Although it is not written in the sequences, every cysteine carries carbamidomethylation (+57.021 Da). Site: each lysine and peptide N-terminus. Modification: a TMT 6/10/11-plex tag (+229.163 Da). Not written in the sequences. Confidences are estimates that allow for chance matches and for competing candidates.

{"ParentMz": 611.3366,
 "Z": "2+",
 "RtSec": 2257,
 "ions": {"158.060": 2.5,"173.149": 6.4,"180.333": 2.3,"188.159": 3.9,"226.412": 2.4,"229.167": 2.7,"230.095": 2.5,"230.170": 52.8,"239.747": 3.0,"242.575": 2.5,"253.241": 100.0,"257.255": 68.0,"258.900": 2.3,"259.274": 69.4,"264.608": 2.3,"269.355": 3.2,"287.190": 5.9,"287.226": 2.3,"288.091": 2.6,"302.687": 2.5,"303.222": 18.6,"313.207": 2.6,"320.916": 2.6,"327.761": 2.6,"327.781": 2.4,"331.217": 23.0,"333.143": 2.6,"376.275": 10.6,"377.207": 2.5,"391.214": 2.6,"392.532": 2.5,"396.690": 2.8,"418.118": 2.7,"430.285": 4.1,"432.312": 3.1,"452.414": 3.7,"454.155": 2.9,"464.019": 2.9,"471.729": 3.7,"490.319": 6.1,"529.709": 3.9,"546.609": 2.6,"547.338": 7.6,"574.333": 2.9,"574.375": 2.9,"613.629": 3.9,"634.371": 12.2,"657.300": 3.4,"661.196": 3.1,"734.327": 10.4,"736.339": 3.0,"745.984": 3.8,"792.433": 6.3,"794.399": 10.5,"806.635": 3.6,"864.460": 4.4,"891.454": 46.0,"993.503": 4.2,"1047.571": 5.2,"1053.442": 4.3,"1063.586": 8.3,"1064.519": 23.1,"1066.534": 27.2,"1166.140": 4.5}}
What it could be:
  TPCSGNK	very strong, 99%
Mods: only the fixed ones
Chemical formula: C45[13C]8H90N12[15N]2O16S
Calculated monoisotopic mass: 1220.6589 Da
Mass error: -0.2 ppm
Intensity explained: 29%
Measured neutral mass: 1220.659 Da
Order not shown by the fragments: none
Peak assignments:
376.275,y1
490.319,y2
547.338,y3
634.371,y4
794.399,y5
891.454,y6
331.217,b1
303.222,a1
230.170,intact tag

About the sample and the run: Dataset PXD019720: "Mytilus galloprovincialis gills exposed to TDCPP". Taxonomy: Mytilus galloprovincialis. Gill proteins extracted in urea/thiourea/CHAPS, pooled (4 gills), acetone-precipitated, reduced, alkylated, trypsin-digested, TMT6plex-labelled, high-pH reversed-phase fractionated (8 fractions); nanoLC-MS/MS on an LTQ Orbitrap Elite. Sample details: run type: fraction series; material: gills; mixed conditions: control, solvent control (acetone) and TDCPP 10 µg/L at 7 and 28 days; extract: high pH reversed-phase peptide fraction; fraction: fraction 5. Digestion: trypsin. Instrument used: LTQ Orbitrap Elite.